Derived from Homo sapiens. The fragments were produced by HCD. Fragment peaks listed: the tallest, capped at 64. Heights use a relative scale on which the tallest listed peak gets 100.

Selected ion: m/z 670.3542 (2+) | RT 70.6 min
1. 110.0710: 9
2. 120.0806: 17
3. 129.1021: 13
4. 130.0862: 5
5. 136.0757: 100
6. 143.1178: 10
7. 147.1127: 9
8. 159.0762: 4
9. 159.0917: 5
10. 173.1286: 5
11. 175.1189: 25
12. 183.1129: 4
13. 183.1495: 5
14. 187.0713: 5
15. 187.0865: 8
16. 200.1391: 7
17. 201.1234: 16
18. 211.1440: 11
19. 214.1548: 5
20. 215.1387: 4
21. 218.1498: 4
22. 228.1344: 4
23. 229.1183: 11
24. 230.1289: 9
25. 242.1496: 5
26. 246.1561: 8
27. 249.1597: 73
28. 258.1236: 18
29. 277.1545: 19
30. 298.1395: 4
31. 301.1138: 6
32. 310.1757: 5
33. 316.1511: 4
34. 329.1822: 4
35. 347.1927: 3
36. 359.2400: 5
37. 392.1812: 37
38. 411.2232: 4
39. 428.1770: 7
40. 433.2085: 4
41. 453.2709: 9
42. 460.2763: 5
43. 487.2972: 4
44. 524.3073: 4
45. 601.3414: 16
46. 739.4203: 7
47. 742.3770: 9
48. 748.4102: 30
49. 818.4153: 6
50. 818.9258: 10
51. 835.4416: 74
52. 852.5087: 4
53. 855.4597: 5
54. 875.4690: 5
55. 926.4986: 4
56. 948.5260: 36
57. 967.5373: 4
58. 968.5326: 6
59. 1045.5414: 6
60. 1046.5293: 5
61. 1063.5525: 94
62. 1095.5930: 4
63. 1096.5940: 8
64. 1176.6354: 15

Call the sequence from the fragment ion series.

Precursor m/z = 670.3542, charge = 2+, neutral mass = 1338.694 Da.

The y series is read from the C-terminus and starts from water plus a proton (19.018):
y1 175.1189: +156.1011 = R
y2 246.1561: +71.0372 = A
y3 359.2400: +113.0839 = L/I
y4 487.2972: +128.0572 = Q
y5 601.3414: +114.0442 = N
y6 748.4102: +147.0688 = F
y7 835.4416: +87.0314 = S
y8 948.5260: +113.0844 = L/I
y9 1063.5525: +115.0265 = D
y10 1176.6354: +113.0829 = L/I
Step from the last y ion to MH+: 163.07 = Y

b series | from N-terminus | start H+ (1.007):
b2 277.1545: +276.1472 = tentatively L/I + Y, order unknown
b3 392.1812: +115.0267 = D

The peptide matched here is YLDLSFNQIAR; its mass is calculated as 1338.693 Da. Note that the steps do not separate L from I.

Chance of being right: 99%
Annotation:
* 136.0757 = Y immonium
* 1063.5525 = y9
* 835.4416 = y7
* 249.1597 = a2
* 392.1812 = b3
* 948.5260 = y8
* 748.4102 = y6
* 175.1189 = y1
* 277.1545 = b2
* 120.0806 = F immonium
* 601.3414 = y5
* 201.1234 = int LS
* 1176.6354 = y10
* 229.1183 = int LD
* 246.1561 = y2
* 1045.5414 = y9-H2O
* 818.4153 = y7-NH3
* 1046.5293 = y9-NH3
* 242.1496 = int QI
* 173.1286 = int LS-CO
* 214.1548 = int QI-CO
* 359.2400 = y3
* 487.2972 = y4
* 183.1129 = int LS-H2O
* 298.1395 = int DLS-H2O
* 316.1511 = int DLS